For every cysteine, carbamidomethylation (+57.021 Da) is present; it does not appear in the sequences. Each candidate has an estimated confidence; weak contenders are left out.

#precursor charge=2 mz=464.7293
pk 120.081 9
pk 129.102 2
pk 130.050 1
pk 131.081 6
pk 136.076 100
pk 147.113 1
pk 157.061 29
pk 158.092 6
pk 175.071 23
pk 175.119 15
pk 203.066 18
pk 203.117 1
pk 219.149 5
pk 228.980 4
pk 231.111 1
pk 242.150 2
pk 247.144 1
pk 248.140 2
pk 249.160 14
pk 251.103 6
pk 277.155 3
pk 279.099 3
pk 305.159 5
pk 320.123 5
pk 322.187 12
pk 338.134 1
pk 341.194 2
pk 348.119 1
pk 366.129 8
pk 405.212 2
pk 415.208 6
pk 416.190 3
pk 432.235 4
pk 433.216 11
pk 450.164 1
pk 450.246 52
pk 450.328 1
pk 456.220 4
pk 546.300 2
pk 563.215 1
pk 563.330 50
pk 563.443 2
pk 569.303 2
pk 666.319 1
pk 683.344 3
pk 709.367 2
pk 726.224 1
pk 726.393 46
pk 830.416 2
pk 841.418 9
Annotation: y1 +R (175.119), y2 +F (322.187), y3 +Q (450.246), y4 +L (563.330), y5 +Y (726.393), y6 +D (841.418), b2 +SD (203.066), b3 +Y (366.129), y1-NH3 (158.092), y2-NH3 (305.159), y3-H2O (432.235), y3-NH3 (433.216), y4-NH3 (546.300), y5-NH3 (709.367), b3-H2O (348.119), a2 (175.071), a3 (338.134), p-NH3++ (456.220), int. LQ (242.150), int. YL-CO (249.160), int. DY-CO (251.103), int. YL (277.155), int. DY (279.099), int. YLQ (405.212), immonium F (120.081), immonium Y (136.076)
Proposed sequence: SDYLQFR
ID confidence: firm, 99%
Other possibilities: none found
Elemental formula: C42H61N11O13 | Precursor error: -1.1 ppm | Cleavages seen: 6 of 6 | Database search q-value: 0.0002 | Residues whose order the peaks leave open: none

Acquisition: Conditions of this sample: organism: Metallosphaera javensis; material: whole cells; treatment: none (host monoculture). Digested with trypsin. For these measurements the instrument was Orbitrap Exploris 480 and fragmentation was done by HCD.